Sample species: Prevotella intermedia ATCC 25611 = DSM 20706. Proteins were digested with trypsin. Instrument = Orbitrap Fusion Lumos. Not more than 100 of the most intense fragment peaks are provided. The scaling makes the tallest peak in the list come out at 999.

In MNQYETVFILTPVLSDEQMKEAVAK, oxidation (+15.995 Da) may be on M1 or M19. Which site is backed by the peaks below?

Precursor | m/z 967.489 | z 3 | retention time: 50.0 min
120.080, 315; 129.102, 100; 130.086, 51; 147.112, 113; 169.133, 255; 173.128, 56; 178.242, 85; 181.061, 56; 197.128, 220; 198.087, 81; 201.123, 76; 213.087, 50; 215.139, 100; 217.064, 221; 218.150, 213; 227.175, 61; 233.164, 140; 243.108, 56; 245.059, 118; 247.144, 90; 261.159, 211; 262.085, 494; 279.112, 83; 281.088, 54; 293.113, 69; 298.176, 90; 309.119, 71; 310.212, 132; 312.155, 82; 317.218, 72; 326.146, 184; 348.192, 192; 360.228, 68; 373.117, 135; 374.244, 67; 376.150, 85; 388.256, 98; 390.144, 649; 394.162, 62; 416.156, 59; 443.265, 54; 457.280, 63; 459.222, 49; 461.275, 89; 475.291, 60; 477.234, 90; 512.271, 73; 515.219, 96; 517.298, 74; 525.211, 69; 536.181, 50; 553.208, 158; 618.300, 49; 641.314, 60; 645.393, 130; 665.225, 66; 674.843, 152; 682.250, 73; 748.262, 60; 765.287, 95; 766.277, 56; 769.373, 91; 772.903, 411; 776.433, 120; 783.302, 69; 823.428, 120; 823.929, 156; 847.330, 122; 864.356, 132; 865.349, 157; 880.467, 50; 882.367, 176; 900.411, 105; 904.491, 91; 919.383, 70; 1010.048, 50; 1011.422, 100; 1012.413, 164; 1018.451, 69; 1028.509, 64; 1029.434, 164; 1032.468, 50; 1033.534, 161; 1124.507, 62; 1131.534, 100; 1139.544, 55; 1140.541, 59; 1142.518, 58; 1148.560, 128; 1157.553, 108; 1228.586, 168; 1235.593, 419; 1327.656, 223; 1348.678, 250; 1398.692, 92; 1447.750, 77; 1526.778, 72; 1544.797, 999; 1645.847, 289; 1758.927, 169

M1 accounts for b2 at 262.085, b3 at 390.144 and y14 at 1544.797, which M19 cannot do. Assigned site M1: M(+15.99)NQYETVFILTPVLSDEQMKEAVAK.

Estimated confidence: 0.99
Peak identities:
- 120.080: immonium F
- 129.102: y1-H2O
- 130.086: y1-NH3
- 147.112: y1
- 169.133: internal PV-CO
- 197.128: internal PV
- 198.087: b2-CH4SO
- 201.123: y2-NH3
- 215.139: internal LT
- 218.150: y2
- 227.175: internal IL
- 233.164: internal FI-CO
- 243.108: internal NQ
- 245.059: b2-NH3
- 247.144: internal VF
- 261.159: internal FI
- 262.085: b2
- 293.113: internal YE
- 298.176: internal TPV
- 310.212: internal PVL
- 317.218: y3
- 326.146: b3-CH4SO
- 348.192: internal TVF
- 360.228: internal VFI
- 373.117: b3-NH3
- 374.244: internal FIL
- 376.150: internal YET-H2O
- 388.256: y4
- 390.144: b3
- 394.162: internal YET
- 461.275: internal TVFI
- 475.291: internal FILT
- 477.234: internal ETVF
- 512.271: internal PVLSD
- 517.298: y5
- 525.211: a4
- 536.181: b4-NH3
- 553.208: b4
- 618.300: y11++
- 641.314: internal PVLSDE
- 645.393: y6
- 665.225: b5-NH3
- 674.843: y12++
- 682.250: b5
- 765.287: b6-H2O
- 766.277: b6-NH3
- 772.903: y14++
- 776.433: y7
- 783.302: b6
- 823.428: y15++
- 823.929: y15++ iso1
- 864.356: b7-H2O
- 882.367: b7
- 904.491: y8
- 1010.048: y18++
- 1011.422: b8-H2O
- 1012.413: b8-NH3
- 1029.434: b8
- 1033.534: y9
- 1124.507: b9-H2O
- 1131.534: y10-NH3
- 1142.518: b9
- 1148.560: y10
- 1235.593: y11
- 1348.678: y12
- 1447.750: y13
- 1526.778: y14-H2O
- 1544.797: y14
- 1645.847: y15
- 1758.927: y16